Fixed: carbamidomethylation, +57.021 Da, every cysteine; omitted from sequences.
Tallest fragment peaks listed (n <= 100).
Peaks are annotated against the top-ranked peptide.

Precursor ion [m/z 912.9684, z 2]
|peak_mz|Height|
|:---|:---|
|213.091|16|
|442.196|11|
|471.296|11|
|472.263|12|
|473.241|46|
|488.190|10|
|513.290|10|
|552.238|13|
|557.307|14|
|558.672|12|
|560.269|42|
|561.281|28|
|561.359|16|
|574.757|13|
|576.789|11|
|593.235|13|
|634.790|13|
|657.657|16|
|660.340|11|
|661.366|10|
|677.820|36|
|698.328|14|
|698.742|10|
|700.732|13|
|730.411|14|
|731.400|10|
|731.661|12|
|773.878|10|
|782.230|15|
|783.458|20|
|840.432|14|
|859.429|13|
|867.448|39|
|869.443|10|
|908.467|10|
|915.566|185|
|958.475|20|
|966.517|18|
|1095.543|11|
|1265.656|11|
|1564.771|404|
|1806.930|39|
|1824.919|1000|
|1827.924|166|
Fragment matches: 1824.92 is precursor | 1564.77 is y16 | 473.24 is y5 | 560.27 is y6 | 867.45 is y9 | 677.82 is y14++ | 958.48 is b9 | 966.52 is y10 | 859.43 is b8 | 576.79 is y12++ | 1095.54 is b10 | 471.30 is b4 | 1265.66 is b12 | 773.88 is y16-H2O++
Ranking:
- FLPLSDDAVHAVSGPSGR | 80%
- something unlisted | 20%
Precursor neutral mass: 1823.922 Da

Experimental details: Taxonomy: Caulobacter vibrioides NA1000. Experimental condition: strain: NA1000; medium: PYE. Proteolytic enzyme: trypsin. Analysis was carried out on timsTOF Pro.